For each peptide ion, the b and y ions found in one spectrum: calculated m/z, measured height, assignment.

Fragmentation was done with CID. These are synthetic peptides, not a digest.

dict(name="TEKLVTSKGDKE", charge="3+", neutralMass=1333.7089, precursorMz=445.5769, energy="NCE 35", data=[(148.060, 18, "y1"), (231.098, 12, "b2"), (276.155, 5, "y2"), (288.653, 4, "y5^2"), (332.169, 7, "y6^2"), (359.193, 7, "b3"), (380.216, 4, "b7^2"), (382.693, 9, "y7^2"), (391.182, 7, "y3"), (432.227, 9, "y8^2"), (472.277, 5, "b4"), (488.769, 23, "y9^2"), (530.288, 16, "b10^2"), (552.817, 93, "y10^2"), (571.345, 7, "b5"), (576.299, 5, "y5"), (594.335, 100, "b11^2"), (617.338, 7, "y11^2"), (663.331, 5, "y6"), (672.393, 2, "b6"), (759.425, 2, "b7"), (764.378, 5, "y7")])

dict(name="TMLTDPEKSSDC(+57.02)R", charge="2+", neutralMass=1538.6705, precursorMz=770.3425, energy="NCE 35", data=[(233.095, 5, "b2"), (335.150, 63, "y2"), (346.180, 6, "b3"), (447.227, 2, "b4"), (450.177, 2, "y3"), (489.719, 14, "y8^2"), (537.209, 4, "y4"), (545.758, 2, "b10^2"), (547.233, 3, "y9^2"), (562.254, 12, "b5"), (597.756, 15, "y10^2"), (624.241, 18, "y5"), (654.298, 22, "y11^2"), (683.287, 2, "b12^2"), (719.819, 6, "y12^2"), (752.336, 56, "y6"), (788.349, 4, "b7"), (881.378, 3, "y7"), (916.444, 2, "b8"), (978.431, 100, "y8"), (1003.477, 2, "b9"), (1093.458, 15, "y9"), (1194.505, 16, "y10"), (1205.535, 93, "b11"), (1307.590, 6, "y11"), (1365.566, 2, "b12")])

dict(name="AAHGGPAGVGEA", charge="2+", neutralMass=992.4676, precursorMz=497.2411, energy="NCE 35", data=[(219.098, 2, "y2"), (276.119, 12, "y3"), (280.140, 1, "b3"), (359.685, 8, "b9^2"), (375.187, 5, "y4"), (388.196, 7, "b10^2"), (394.183, 2, "b5"), (426.204, 1, "y10^2"), (432.209, 8, "y5"), (452.717, 100, "b11^2"), (461.723, 2, "y11^2"), (491.236, 1, "b6"), (562.273, 11, "b7"), (600.299, 2, "y7"), (619.295, 8, "b8"), (714.342, 2, "y9"), (718.363, 51, "b9"), (775.385, 12, "b10"), (904.427, 2, "b11")])

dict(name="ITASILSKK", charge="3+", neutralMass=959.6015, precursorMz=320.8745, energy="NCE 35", data=[(147.113, 2, "y1"), (215.139, 14, "b2"), (238.166, 3, "y4^2"), (286.176, 1, "b3"), (338.224, 3, "y6^2"), (362.240, 7, "y3"), (373.208, 2, "b4"), (373.742, 83, "y7^2"), (424.266, 100, "y8^2"), (475.324, 4, "y4"), (486.292, 2, "b5")])

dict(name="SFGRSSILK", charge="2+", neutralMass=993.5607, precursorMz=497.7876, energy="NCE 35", data=[(147.113, 7, "y1"), (235.108, 3, "b2"), (260.197, 14, "y2"), (373.281, 1, "y3"), (380.737, 3, "y7^2"), (424.735, 2, "b8^2"), (448.230, 4, "b4"), (454.272, 4, "y8^2"), (460.313, 1, "y4"), (535.262, 1, "b5"), (547.345, 4, "y5"), (622.294, 5, "b6"), (735.378, 63, "b7"), (760.468, 11, "y7"), (848.462, 100, "b8")])

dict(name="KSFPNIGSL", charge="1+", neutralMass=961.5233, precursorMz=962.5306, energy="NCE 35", data=[(389.239, 4, "y4"), (503.282, 2, "y5"), (574.298, 6, "b5"), (600.335, 100, "y6"), (687.382, 34, "b6"), (744.404, 11, "b7"), (747.404, 41, "y7"), (831.436, 32, "b8"), (834.436, 9, "y8")])